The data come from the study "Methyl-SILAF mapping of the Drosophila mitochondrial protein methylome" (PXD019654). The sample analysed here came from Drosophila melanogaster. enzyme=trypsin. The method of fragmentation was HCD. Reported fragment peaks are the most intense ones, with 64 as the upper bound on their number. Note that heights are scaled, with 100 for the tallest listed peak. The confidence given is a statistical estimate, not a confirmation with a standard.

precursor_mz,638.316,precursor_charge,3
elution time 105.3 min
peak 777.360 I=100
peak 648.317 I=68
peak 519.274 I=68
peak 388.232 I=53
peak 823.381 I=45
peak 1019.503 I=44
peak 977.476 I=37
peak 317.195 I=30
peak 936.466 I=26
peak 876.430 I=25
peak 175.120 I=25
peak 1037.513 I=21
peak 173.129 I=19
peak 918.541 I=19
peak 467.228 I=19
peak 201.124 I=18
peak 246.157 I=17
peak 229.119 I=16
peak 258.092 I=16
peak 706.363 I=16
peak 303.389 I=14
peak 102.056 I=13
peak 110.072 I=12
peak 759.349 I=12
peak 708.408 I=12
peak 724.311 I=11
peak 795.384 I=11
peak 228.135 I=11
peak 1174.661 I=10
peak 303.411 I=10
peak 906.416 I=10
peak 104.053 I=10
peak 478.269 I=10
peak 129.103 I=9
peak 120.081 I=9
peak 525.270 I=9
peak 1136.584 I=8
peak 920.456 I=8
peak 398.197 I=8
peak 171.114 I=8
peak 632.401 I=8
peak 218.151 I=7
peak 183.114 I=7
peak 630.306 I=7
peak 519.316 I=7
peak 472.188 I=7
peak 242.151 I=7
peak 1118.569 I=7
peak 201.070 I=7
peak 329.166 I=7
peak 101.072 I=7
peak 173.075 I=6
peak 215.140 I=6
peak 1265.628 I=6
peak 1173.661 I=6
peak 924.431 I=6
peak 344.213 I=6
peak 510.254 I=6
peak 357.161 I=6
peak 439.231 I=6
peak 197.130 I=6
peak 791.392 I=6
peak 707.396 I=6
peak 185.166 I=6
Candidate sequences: {"LDTHPC(+57.02)VITVEEMAAAR": 0.99}
Mods: carbamidomethylation on C6 | Share of listed intensity explained: 72% | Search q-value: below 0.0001 | Source protein: Heat shock protein 75 kDa, mitochondrial (Trap1, A1Z6L9) | Species: Drosophila melanogaster | Neutral mass: 1911.926 Da
Fragment matches: 175.120: y1, 246.157: y2, 317.195: y3, 388.232: y4, 519.274: y5, 648.317: y6, 777.360: y7, 876.430: y8, 977.476: y9, 229.119: b2, 467.228: b4, 724.311: b6, 823.381: b7, 936.466: b8, 1037.513: b9, 1136.584: b10, 1265.628: b11, 630.306: y6-H2O, 759.349: y7-H2O, 1019.503: b9-H2O, 510.254: b9-H2O^2+, 1118.569: b10-H2O, 201.124: a2, 439.231: a4, 795.384: a7, 197.130: int(IT-H2O), 215.140: int(IT), 258.092: int(PC(+57.02)), 357.161: int(PC(+57.02)V), 102.056: imm(E), 104.053: imm(M), 110.072: imm(H)